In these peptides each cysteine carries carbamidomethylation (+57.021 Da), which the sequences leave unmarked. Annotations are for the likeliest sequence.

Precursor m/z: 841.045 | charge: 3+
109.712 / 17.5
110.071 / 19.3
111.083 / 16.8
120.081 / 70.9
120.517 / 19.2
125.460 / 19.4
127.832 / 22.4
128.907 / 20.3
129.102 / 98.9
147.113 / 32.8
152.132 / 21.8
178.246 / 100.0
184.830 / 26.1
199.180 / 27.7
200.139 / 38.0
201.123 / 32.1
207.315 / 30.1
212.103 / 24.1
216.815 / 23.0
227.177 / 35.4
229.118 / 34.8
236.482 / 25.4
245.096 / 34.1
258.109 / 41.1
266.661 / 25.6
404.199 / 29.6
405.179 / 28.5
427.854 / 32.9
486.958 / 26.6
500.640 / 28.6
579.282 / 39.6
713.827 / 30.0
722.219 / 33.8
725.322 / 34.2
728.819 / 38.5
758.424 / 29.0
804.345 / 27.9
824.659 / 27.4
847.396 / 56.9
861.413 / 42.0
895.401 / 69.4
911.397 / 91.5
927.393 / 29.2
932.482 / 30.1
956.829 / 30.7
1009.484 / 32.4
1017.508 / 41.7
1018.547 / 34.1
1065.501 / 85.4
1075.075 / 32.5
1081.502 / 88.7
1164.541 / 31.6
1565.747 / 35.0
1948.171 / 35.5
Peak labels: 147.113 = y1, 579.282 = y5, 911.397 = y8, 1081.502 = y10, 728.819 = y13²⁺, 200.139 = b2, 861.413 = b7, 1065.501 = b9, 129.102 = y1-H2O, 847.396 = y8-CH4SO, 1017.508 = y10-CH4SO, 1164.541 = y11-CH4SO, 405.179 = int(EQF), 120.081 = imm F
First choice: AKEQFEQFGPMM(+15.99)GLSNMGDM(+15.99)IK
Confidence: 45%
Runners-up: AKEQFEQFGPM(+15.99)MGLSNMGDM(+15.99)IK (45%)
The peaks do not settle the modification site.

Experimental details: Sample source (organism): Prevotella intermedia ATCC 25611 = DSM 20706. Proteolysis: trypsin. The instrument used was Orbitrap Fusion Lumos.